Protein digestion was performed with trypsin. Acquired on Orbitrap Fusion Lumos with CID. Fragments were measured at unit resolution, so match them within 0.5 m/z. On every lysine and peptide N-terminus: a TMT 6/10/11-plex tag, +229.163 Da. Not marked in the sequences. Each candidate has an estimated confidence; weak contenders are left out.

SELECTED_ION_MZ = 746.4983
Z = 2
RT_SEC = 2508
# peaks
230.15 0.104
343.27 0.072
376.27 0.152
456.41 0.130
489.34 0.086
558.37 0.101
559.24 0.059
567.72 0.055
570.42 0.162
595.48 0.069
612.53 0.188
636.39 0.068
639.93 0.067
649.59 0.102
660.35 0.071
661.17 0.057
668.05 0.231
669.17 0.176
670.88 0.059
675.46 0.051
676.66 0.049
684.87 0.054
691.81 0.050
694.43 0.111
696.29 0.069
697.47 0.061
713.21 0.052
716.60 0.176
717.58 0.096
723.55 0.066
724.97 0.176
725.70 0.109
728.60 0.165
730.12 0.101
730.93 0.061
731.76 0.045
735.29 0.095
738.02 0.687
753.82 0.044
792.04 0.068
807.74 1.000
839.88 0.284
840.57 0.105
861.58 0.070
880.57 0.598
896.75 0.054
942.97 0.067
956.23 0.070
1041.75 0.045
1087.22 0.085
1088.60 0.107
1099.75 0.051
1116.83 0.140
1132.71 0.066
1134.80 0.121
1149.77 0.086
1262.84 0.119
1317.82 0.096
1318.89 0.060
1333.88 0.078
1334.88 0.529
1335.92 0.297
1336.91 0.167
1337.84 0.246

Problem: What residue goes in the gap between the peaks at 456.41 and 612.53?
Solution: The match is arginine (R): gap 156.12, residue mass 156.10.

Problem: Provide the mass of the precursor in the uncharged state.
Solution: 1490.982 Da, the result of (m/z minus 1.00728) times 2.

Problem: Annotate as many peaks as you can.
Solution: b1 (343.27), y1 (376.27), b2 (456.41), y2 (489.34), b3-NH3 (595.48), b3 (612.53), y3 (636.39), y5 (880.57), b7-NH3 (1099.75), b7 (1116.83), y7-NH3 (1132.71), y7 (1149.77)

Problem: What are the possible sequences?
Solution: IIRPFFLK (confident, 98%)

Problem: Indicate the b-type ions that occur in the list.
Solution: b1, b2, b3 and b7.